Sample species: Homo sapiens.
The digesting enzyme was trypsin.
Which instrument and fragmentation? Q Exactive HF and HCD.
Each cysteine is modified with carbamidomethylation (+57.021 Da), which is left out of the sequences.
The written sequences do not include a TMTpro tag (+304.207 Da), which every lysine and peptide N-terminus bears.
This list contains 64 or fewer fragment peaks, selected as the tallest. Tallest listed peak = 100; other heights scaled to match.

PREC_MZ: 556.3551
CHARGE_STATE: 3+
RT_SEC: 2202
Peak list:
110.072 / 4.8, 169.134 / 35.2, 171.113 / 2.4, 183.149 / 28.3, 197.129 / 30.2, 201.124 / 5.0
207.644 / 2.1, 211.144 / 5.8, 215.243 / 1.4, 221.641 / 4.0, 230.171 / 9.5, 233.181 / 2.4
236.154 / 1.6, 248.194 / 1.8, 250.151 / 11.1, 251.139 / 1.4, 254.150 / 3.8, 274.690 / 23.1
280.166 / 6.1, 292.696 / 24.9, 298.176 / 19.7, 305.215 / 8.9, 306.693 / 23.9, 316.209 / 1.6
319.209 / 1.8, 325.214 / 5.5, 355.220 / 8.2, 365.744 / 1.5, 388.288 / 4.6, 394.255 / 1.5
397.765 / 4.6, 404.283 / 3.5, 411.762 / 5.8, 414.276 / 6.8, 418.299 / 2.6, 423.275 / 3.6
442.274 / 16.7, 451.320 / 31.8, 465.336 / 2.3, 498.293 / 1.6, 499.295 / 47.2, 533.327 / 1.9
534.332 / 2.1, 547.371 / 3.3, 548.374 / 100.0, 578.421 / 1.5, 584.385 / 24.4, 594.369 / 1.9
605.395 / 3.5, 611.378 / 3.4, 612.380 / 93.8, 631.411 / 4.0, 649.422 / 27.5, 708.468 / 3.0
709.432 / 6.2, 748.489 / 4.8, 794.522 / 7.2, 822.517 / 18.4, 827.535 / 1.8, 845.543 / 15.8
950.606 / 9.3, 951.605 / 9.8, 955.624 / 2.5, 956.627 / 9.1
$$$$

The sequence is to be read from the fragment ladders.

The precursor at m/z 556.3551 with charge 3+ has a neutral mass of 1666.043 Da.

The y-ion series, read from the C-terminus, with a start of 19.018 (water plus a proton):
y1 451.320: +432.302 = K(+304.21)
y2 548.374: +97.054 = P
y3 649.422: +101.048 = T
y4 748.489: +99.067 = V
y5 845.543: +97.054 = P
MH+ exceeds the last y ion by 821.51, corresponding to an unread stretch

b ladder from the N-terminus, baseline proton = 1.007:
b1 442.274: +441.267 = H with the terminal +304.21
b2 499.295: +57.021 = G
b3 612.380: +113.085 = L/I
b4 709.432: +97.052 = P
b5 822.517: +113.085 = L/I

The peptide matched here is HGIPIPVTPK; its mass is calculated as 1666.043 Da. These steps cannot tell L from I.

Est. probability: 99%
Fragment assignments:
451.320 → y_1
548.374 → y_2
274.690 → y_2++
649.422 → y_3
325.214 → y_3++
748.489 → y_4
845.543 → y_5
423.275 → y_5++
442.274 → b_1
221.641 → b_1++
499.295 → b_2
250.151 → b_2++
612.380 → b_3
306.693 → b_3++
709.432 → b_4
355.220 → b_4++
822.517 → b_5
411.762 → b_5++
631.411 → y_3-H2O
316.209 → y_3-H2O++
365.744 → y_4-H2O++
827.535 → y_5-H2O
594.369 → b_3-H2O
414.276 → a_1
584.385 → a_3
794.522 → a_5
169.134 → internal-PV-CO
171.113 → internal-GI
183.149 → internal-IP-CO
197.129 → internal-PV
201.124 → internal-VT
211.144 → internal-IP
280.166 → internal-PVT-H2O
298.176 → internal-PVT
110.072 → imm. H
305.215 → tag ion